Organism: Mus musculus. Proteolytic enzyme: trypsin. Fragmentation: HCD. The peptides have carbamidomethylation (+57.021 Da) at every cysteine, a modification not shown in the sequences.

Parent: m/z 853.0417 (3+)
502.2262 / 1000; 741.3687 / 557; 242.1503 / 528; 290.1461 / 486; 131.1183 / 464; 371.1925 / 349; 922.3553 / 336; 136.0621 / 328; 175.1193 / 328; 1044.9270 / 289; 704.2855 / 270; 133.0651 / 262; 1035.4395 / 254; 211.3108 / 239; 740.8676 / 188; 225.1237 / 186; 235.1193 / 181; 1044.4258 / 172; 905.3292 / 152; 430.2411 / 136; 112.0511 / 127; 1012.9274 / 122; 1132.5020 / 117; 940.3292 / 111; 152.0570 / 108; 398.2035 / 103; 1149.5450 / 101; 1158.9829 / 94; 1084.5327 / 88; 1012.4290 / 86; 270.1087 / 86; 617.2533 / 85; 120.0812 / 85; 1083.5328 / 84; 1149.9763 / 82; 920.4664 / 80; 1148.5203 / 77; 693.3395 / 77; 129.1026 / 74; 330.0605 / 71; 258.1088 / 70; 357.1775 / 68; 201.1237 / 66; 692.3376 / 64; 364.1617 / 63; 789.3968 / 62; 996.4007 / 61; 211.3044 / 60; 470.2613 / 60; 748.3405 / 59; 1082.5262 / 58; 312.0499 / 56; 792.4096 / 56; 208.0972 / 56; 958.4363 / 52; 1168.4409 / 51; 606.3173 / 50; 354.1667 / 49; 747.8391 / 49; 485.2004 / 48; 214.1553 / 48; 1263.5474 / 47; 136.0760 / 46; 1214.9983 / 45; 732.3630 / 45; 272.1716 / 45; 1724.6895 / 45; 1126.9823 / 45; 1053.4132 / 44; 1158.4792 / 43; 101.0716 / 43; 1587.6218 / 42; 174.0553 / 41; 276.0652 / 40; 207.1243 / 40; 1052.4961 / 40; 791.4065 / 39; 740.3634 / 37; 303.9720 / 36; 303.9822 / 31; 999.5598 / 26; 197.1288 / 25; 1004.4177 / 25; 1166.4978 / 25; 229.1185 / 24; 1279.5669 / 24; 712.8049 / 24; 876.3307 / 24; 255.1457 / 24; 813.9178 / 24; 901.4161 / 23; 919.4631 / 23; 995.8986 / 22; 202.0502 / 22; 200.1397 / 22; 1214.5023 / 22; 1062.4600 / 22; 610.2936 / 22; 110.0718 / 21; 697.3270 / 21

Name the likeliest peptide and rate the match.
{"LQEVPHEGPM[Oxidation]CDLLW[Dioxidation]SDPDDR": "85%", "LQEVPHEGP[Oxidation]MCDLLW[Dioxidation]SDPDDR": "5%"}
The doubt is over which residue is modified.

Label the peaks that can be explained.
imm Q at 101.0716, imm H at 110.0718, y1 at 175.1193, VP internal at 197.1288, EV-CO internal at 201.1237, PH-CO internal at 207.1243, a2 at 214.1553, b2-NH3 at 225.1237, EV internal at 229.1185, PH internal at 235.1193, b2 at 242.1503, QE internal at 258.1088, CD internal at 276.0652, y2 at 290.1461, b3-NH3 at 354.1667, QEV internal at 357.1775, PHE internal at 364.1617, b3 at 371.1925, b4 at 470.2613, y4-NH3 at 485.2004, y4 at 502.2262, y5 at 617.2533, y6 at 704.2855, y7-NH3 at 905.3292, y7 at 922.3553, y16 2+ at 995.8986, y17-CH4SO 2+ at 1012.4290, y17-CH4SO 2+ isotope at 1012.9274, y8 at 1035.4395, y17 2+ at 1044.4258, y17 2+ isotope at 1044.9270, y9 at 1148.5203, y19-NH3 2+ at 1149.9763, y19 2+ at 1158.4792, y19 2+ isotope at 1158.9829, y10 at 1263.5474, y14 at 1724.6895

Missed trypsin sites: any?
Count: 0.

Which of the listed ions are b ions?
b2, b3 and b4.

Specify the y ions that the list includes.
y1, y2, y4, y5, y6, y7, y8, y9, y10, y14, y16, y17 and y19.